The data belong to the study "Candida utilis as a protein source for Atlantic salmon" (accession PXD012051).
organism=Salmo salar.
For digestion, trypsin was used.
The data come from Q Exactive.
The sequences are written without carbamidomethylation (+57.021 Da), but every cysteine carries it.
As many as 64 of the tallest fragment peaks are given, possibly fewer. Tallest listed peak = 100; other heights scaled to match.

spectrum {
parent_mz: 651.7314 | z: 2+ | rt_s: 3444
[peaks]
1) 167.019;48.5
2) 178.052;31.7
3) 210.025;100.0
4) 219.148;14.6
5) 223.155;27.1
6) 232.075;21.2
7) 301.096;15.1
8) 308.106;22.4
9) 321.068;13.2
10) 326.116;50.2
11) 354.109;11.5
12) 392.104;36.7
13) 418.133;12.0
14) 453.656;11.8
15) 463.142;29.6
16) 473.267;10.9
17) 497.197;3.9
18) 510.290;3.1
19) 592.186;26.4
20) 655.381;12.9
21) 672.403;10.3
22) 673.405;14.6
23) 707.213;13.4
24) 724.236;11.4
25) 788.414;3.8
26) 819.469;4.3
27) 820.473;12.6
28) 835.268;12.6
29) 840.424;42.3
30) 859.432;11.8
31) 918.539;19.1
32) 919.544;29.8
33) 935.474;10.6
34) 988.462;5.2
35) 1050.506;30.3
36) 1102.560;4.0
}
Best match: CCAAEDQAACF
Assignment confidence: 99%
Mods: only the fixed ones
Elemental formula: C50H75N15O20S3
Calculated monoisotopic mass: 1301.4475 Da
Matched intensity: 28%
Order not shown by the fragments: C10-F11
Fragment ions:
- y2, 326.116
- b2, 321.068
- b3, 392.104
- b4, 463.142
- b5, 592.186
- b6, 707.213
- b7, 835.268
- y2-H2O, 308.106